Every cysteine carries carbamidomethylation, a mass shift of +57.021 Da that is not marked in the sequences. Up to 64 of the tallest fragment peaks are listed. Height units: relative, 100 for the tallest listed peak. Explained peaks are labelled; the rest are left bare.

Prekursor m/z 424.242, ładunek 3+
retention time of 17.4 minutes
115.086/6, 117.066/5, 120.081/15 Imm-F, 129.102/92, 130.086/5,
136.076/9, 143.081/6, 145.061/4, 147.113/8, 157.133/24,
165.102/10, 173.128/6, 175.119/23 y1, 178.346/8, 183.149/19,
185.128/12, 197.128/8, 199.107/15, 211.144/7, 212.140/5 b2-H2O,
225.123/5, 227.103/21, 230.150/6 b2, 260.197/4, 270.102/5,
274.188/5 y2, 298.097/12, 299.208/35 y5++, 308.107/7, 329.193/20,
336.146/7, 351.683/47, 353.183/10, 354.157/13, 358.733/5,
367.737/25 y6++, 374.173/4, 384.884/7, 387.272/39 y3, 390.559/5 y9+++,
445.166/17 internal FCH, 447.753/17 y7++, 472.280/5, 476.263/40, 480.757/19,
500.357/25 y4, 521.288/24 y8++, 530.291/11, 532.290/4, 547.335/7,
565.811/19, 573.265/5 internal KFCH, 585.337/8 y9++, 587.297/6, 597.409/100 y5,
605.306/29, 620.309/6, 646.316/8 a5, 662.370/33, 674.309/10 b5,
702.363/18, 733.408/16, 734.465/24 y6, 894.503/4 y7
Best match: TKFCHPILVR
Probability: 99%
Elemental formula: C58H95N17O13S
Monoisotopic mass: 1269.7016 Da
Order not shown by the fragments: none

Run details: Biological source: Arabidopsis thaliana. Sample details: material: whole seedlings; time: 11 days old. Cleavage enzyme: trypsin. For these measurements the instrument was Orbitrap Fusion Lumos and fragmentation was done by HCD.